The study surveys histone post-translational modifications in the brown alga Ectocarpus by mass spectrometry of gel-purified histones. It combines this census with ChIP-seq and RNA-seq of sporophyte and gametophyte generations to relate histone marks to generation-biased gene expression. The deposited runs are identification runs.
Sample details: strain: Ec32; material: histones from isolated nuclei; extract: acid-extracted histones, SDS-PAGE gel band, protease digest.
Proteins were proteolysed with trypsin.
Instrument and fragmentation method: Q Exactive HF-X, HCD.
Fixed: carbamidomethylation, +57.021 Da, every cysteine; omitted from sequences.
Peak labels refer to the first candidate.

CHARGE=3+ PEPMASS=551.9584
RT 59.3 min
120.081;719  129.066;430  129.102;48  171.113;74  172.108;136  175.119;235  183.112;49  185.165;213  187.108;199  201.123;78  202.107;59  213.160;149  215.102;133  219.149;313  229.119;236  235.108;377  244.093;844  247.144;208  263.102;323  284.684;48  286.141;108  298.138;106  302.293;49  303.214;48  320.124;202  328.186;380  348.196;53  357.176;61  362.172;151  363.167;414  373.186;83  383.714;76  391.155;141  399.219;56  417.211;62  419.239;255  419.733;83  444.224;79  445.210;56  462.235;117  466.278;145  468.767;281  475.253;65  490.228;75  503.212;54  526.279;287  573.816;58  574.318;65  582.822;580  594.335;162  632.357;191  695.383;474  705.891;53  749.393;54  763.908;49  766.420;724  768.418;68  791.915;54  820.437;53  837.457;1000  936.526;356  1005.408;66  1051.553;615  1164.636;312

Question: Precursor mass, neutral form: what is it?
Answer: In daltons, 1652.853, from (m/z − 1.00728) × 3.

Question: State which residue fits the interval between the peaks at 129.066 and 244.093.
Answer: Subtraction gives 115.027, which matches the residue mass of aspartate (D) (115.027).

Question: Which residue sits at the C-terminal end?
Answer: The residue is arginine (R).

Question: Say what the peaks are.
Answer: 175.119 is y1, 303.214 is y2, 466.278 is y3, 594.335 is y4, 695.383 is y5, 348.196 is y5(2+), 766.420 is y6, 383.714 is y6(2+), 837.457 is y7, 936.526 is y8, 468.767 is y8(2+), 1051.553 is y9, 526.279 is y9(2+), 1164.636 is y10, 582.822 is y10(2+), 632.357 is y11(2+), 705.891 is y12(2+), 791.915 is y14(2+), 129.066 is b2, 244.093 is b3, 490.228 is b5, 749.393 is y6-NH3, 820.437 is y7-NH3, 573.816 is y10-H2O(2+), 462.235 is a5, 171.113 is int VA, 185.165 is int VL-CO, 187.108 is int DV-CO, 201.123 is int LD-CO, 213.160 is int VL, 215.102 is int DV, 219.149 is int FV-CO, 229.119 is int LD, 235.108 is int DF-CO, 247.144 is int FV, 263.102 is int DF, 286.141 is int DVA, 320.124 is int GDF, 328.186 is int VLD, 357.176 is int DVAA, 362.172 is int DFV, 475.253 is int DFVL, 120.081 is imm(F), 574.318 is y10-H2O(2+) M+1

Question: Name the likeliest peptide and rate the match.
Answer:
#1 AGDFVLDVAATQYKR: secure

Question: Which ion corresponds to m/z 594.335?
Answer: mz=594.335; ion=y4; description=the last 4 residues (QYKR), charge 1+

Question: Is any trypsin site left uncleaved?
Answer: 1 altogether: after K14.